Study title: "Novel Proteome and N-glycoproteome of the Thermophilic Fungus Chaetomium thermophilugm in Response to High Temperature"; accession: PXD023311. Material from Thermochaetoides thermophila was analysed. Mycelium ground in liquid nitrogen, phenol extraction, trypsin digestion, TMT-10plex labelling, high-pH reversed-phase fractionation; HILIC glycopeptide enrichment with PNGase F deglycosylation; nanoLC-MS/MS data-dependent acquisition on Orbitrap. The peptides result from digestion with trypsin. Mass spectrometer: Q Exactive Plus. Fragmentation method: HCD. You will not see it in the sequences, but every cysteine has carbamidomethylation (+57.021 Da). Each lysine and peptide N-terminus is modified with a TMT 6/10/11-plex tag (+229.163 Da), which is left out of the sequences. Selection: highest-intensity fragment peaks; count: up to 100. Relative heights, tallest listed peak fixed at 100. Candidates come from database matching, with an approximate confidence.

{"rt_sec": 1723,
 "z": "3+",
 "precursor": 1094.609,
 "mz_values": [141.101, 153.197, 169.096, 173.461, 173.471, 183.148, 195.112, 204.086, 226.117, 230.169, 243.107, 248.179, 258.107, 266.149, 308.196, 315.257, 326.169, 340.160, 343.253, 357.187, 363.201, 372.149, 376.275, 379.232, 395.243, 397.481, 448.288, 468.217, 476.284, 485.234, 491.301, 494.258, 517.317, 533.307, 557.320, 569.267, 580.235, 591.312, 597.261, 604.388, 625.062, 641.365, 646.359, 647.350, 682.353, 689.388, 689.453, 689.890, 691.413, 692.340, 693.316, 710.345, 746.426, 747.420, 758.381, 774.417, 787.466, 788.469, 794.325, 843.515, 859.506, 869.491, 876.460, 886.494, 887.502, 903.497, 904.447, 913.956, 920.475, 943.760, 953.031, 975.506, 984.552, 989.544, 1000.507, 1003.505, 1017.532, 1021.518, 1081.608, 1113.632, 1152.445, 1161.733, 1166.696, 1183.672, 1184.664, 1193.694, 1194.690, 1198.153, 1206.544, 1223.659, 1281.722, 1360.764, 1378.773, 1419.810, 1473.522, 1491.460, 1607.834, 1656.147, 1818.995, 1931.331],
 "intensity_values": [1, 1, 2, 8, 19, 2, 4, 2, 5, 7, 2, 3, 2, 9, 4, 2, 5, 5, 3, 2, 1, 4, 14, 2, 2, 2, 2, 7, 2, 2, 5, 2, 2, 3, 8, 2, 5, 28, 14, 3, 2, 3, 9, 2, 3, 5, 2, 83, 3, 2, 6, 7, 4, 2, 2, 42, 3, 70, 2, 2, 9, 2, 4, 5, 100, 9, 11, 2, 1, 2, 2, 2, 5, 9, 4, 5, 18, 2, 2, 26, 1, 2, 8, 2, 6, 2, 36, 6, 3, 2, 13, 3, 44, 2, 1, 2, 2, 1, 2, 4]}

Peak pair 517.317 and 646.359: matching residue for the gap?
Gap: 129.042 | Match: glutamate (E) | Residue mass: 129.043

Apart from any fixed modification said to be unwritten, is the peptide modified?
No, there is none to report.

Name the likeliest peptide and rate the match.
ISSEQLPPLPQNQELPPAPIDPSIDK [high]

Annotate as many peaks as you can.
141.101 PA-CO internal
169.096 PA internal
195.112 PP internal
226.117 PQ internal
230.169 whole tag
243.107 QN internal
258.107 EQ internal
266.149 PPA internal
308.196 LPP internal
315.257 a1
326.169 PID internal
340.160 PQN internal
343.253 b1
363.201 PPAP internal
372.149 NQE internal
376.275 y1
379.232 LPPA internal
468.217 PQNQ internal
476.284 PPAPI internal
485.234 NQEL internal
491.301 y2
494.258 PAPID internal
517.317 b3
533.307 PPLPQ internal
557.320 y8++
591.312 PPAPID internal
597.261 PQNQE internal
604.388 y3
641.365 y10++
646.359 b4
647.350 PPLPQN internal
689.890 y11++
691.413 y4
710.345 PQNQEL internal
746.426 y12++
774.417 b5
788.469 y5
859.506 a6
869.491 b6-H2O
887.502 b6
903.497 y6
984.552 b7
1081.608 b8
1113.632 y8
1166.696 a9
1184.664 y9
1194.690 b9
1198.153 y20++
1281.722 y10
1360.764 y11-H2O
1378.773 y11
1419.810 b11

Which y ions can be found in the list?
y1, y2, y3, y4, y5, y6, y8, y9, y10, y11, y12 and y20.

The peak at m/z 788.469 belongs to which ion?
The identity of the m/z 788.469 peak is y5: the last 5 residues (PSIDK), charge 1+.

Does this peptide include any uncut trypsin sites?
No, none.